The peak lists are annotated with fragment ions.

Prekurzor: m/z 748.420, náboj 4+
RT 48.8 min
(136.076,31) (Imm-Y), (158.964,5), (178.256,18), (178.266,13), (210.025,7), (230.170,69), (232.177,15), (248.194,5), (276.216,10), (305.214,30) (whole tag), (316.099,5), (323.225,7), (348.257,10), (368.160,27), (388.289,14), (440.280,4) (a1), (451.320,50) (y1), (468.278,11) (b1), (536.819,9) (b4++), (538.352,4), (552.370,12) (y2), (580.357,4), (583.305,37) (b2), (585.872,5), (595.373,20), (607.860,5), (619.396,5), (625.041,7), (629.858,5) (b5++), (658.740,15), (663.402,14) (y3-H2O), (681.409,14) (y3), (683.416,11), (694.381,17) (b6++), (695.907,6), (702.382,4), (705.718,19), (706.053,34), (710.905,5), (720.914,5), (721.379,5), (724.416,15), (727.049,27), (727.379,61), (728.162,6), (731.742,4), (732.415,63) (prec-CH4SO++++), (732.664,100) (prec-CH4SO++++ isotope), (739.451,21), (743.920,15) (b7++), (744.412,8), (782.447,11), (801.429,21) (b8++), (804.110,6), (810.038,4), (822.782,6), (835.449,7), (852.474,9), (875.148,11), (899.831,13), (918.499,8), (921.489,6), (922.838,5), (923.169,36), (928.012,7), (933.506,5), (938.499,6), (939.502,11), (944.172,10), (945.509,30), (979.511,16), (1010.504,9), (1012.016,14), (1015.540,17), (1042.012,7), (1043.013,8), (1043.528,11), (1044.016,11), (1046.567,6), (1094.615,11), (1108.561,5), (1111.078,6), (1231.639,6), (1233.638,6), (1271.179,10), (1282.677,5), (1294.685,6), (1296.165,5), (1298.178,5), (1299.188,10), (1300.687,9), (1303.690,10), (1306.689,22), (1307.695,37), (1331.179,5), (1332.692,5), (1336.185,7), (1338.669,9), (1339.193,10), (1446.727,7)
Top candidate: [TMTpro]-YDGK[TMTpro]WEVDEM[Oxidation]K[TMTpro]ETK[TMTpro]
Probability: 90%
Modified residues: a TMTpro tag on the N-terminus, a TMTpro tag on K4, oxidation on M10, a TMTpro tag on K11 and a TMTpro tag on K14
Molecular formula: C109[13C]28H216N22[15N]8O40S
Matched intensity: 30%
Cleavages seen: 10 of 13
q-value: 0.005
Protein's organism: Mus musculus
Observed mass: 2989.651 Da

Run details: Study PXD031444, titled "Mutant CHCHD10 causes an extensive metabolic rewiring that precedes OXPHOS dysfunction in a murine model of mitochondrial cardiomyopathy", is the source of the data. Sample: Mus musculus. The sample: material: heart. Enzyme used for proteolysis: trypsin. Mass spectrometer: Orbitrap Fusion Lumos. Fragmentation method: HCD.